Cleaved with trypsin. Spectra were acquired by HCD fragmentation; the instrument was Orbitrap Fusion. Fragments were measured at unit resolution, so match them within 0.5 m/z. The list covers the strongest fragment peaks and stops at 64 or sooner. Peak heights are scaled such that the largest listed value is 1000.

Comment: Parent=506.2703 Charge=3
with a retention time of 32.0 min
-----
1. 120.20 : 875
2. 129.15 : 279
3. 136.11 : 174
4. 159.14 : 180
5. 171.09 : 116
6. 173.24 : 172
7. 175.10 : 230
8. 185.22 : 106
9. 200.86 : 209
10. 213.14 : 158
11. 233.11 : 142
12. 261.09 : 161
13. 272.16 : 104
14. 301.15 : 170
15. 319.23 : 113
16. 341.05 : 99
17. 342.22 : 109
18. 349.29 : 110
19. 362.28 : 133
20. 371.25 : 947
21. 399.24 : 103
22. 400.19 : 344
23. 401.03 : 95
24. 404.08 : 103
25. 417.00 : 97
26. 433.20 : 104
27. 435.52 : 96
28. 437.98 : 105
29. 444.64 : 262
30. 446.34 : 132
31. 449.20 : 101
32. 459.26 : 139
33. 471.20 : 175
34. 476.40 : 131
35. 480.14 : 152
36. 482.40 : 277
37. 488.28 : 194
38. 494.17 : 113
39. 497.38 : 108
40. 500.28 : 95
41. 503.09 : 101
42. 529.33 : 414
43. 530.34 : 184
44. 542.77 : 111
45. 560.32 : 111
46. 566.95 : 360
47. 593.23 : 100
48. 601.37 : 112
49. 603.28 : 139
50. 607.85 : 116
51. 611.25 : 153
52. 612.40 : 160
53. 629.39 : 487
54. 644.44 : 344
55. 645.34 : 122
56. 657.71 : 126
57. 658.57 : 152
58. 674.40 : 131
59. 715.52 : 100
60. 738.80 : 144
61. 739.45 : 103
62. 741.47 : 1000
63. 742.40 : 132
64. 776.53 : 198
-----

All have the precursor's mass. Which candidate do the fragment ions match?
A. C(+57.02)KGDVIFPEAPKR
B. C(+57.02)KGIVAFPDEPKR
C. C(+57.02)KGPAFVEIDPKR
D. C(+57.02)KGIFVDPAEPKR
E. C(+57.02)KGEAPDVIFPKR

C(+57.02)KGIVAFPDEPKR, listed as B.

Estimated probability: 99%
Assignments: 741.47 [y6] | 371.25 [y6^2+] | 120.20 [F immonium] | 629.39 [b6] | 529.33 [y4] | 400.19 [y3] | 644.44 [y5] | 175.10 [y1] | 776.53 [b7] | 530.34 [y4 M+1] | 261.09 [a2] | 459.26 [b4] | 742.40 [y6 M+1] | 645.34 [y5 M+1] | 607.85 [b11^2+] | 272.16 [b2-NH3] | 401.03 [y3 M+1]